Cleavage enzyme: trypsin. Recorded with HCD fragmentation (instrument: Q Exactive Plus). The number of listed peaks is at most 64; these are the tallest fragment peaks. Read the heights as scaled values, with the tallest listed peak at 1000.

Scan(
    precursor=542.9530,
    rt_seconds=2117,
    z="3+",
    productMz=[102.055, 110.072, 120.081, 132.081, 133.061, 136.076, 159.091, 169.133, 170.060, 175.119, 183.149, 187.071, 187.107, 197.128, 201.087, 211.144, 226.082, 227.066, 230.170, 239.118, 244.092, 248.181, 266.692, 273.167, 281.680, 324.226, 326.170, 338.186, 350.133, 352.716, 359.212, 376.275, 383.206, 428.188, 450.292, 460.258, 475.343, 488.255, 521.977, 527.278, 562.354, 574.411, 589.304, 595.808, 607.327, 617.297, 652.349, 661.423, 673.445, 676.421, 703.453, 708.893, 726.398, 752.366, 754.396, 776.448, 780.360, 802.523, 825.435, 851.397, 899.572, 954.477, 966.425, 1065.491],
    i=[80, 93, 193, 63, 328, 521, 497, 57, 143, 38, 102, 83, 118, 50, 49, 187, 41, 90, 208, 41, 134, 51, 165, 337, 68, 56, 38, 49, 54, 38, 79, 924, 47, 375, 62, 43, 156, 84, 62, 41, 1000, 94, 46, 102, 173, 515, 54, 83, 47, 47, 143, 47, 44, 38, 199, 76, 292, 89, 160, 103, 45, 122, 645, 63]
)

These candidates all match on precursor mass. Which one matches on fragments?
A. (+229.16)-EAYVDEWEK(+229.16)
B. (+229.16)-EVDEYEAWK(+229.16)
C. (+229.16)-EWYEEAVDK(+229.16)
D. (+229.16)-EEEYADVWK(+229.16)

It is D, (+229.16)-EEEYADVWK(+229.16). Matched fragment ions of the b and y series: 2 for A, 5 for B, 4 for C and 12 for D.

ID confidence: 0.99
What each peak is:
102.055  imm(E)
136.076  imm(Y)
159.091  imm(W)
187.071  int. AD
230.170  cleaved tag
273.167  y2-NH3^2
281.680  y2^2
350.133  int. YAD
359.212  b1
376.275  y1
460.258  a2
488.255  b2
562.354  y2
589.304  a3
617.297  b3
661.423  y3
752.366  a4
776.448  y4
780.360  b4
851.397  b5
966.425  b6
1065.491  b7